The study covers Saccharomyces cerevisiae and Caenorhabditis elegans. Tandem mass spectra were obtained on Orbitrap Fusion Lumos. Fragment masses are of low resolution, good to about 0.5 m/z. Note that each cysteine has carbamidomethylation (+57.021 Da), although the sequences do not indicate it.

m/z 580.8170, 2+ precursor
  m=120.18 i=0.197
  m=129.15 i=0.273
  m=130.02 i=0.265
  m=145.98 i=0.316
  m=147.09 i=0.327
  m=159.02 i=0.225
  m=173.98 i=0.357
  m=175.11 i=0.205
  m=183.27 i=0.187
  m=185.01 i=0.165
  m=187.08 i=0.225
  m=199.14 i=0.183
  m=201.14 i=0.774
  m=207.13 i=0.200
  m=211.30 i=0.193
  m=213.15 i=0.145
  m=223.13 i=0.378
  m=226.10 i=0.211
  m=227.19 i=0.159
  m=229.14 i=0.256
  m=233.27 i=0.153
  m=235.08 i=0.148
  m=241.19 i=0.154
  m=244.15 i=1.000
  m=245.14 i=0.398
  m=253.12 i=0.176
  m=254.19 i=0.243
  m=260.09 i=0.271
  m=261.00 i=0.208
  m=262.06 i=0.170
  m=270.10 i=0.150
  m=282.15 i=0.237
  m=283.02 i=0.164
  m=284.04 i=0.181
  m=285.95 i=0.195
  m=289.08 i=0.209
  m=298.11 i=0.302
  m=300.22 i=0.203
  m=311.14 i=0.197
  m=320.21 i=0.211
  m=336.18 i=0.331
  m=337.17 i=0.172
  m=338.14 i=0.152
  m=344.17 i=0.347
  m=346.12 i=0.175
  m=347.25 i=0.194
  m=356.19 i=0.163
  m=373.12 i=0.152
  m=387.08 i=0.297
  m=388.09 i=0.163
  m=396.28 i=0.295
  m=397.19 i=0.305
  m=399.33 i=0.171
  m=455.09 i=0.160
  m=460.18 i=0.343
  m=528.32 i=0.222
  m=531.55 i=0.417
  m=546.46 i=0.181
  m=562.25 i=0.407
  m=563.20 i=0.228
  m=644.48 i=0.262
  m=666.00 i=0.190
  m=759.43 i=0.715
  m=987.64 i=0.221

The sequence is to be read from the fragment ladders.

A neutral mass of 1159.619 Da follows from the precursor at m/z 580.8170 with charge 2+.

y series (read from the C-terminus; start 19.018, water plus a proton):
y1 147.09: +128.07 = K/Q
y2 260.09: +113.00 = L/I
y3 373.12: +113.03 = L/I
y4 460.18: +87.06 = S
y5 531.55: +71.37 = A
y6 644.48: +112.93 = L/I
y7 759.43: +114.95 = D
y9 987.64: +228.21 = a gap, perhaps D + L/I, or E + V, or M + P, or N + N
From the final y ion to the whole peptide (MH+): 172.99 = unidentified residues

Starting from a proton (1.007), the b series reads from the N-terminus:
b(n) 173.98: +172.97 = unidentified residues
b(n) 289.08: +115.10 = D

b 289.08 plus y 759.43 differs from the neutral mass plus two protons by 113.12 = L/I

From these steps alone: {172.97}DLDLASLL(K/Q). I and L are not distinguished.

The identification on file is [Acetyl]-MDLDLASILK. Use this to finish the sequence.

Gap 172.97 -> [Acetyl]-M (173.051)
Whole peptide: calculated 1159.616 Da, measured 1159.619.

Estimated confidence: very strong, 99%
Explained peaks: 759.43 y7, 531.55 y5, 173.98 b1, 460.18 y4, 147.09 y1, 145.98 a1, 129.15 y1-H2O, 260.09 y2, 644.48 y6, 987.64 y9, 289.08 b2, 356.19 y3-NH3, 373.12 y3